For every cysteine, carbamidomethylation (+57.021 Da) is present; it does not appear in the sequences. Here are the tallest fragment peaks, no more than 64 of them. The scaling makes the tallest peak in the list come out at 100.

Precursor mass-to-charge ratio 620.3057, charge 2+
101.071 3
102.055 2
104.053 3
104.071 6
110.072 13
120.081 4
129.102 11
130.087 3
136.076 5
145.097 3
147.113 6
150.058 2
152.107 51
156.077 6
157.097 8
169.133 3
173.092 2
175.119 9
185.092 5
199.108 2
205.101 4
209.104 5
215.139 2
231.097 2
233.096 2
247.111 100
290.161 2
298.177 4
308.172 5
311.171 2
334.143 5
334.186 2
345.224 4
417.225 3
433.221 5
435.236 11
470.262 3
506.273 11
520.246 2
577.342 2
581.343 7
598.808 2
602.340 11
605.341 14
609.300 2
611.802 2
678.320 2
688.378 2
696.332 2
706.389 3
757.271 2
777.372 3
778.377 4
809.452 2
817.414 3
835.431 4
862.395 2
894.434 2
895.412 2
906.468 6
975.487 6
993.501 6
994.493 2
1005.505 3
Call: TK[+68.0262]HAVTEASPM
Confidence: 90%
PTMs: crotonylation on K2 | Calculated monoisotopic mass: 1238.5965 Da | Precursor error: +0.3 ppm | Intensity explained: 55% | Backbone bonds with an ion: 9 of 10 | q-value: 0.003 | Source protein: Small ribosomal subunit protein bS6 (rpsF, P0A4D1) | Organism: Escherichia coli | Observed mass: 1238.597 Da | Cleavage: one end was not made by the enzyme | Residues whose order the peaks leave open: T1-K2
Peaks accounted for: y2 247.111; b5 605.341; imm H 110.072; b4 506.273; b3 435.236; internal SP-CO 157.097; b9-H2O 975.487; b8 906.468; b9 993.501; y3 334.143; internal SP 185.092; internal HA 209.104; internal HAV 308.172; b7 835.431; b2 298.177; b6 706.389; imm M 104.053; b7-H2O 817.414; b3-H2O 417.225; imm E 102.055; a5 577.342; internal TE 231.097; y1 150.058; b6-H2O 688.378; internal K[+68.0262]H 334.186

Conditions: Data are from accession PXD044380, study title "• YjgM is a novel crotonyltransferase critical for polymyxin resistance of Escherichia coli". The sample analysed here came from Escherichia coli. The sample: material: whole-cell protein; genotype: wild type; extract: crotonyl-lysine peptide enrichment. Proteins were digested with trypsin. Setup: Q Exactive, HCD.